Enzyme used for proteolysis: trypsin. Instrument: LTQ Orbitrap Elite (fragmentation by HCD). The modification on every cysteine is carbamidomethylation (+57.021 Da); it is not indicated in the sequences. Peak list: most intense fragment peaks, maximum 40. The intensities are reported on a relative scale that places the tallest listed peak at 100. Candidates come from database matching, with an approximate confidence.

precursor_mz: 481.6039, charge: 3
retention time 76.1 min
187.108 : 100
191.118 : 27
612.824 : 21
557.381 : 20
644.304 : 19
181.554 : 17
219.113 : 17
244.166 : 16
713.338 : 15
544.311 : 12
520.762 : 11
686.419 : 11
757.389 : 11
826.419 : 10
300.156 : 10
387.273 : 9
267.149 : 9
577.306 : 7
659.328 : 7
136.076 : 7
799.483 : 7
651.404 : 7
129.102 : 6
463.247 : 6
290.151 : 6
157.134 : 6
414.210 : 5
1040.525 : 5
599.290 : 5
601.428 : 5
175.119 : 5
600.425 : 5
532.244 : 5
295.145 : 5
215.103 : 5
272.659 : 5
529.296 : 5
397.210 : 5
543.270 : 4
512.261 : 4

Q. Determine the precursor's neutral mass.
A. Take the m/z, subtract 1.00728, multiply what remains by 3, and you get 1441.790 Da.

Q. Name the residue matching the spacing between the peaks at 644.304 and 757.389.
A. Observed 113.085, residue mass 113.084, matched to leucine or isoleucine (L/I).

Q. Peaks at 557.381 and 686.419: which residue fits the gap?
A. They sit 129.038 apart, and that matches glutamate (E) (residue mass 129.043).

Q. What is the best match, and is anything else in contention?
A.
#1 RQETELEGLLVR | firm, 99%

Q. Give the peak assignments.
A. 175.119 [y1] | 387.273 [y3] | 557.381 [y5] | 686.419 [y6] | 414.210 [b3] | 644.304 [b5] | 757.389 [b6]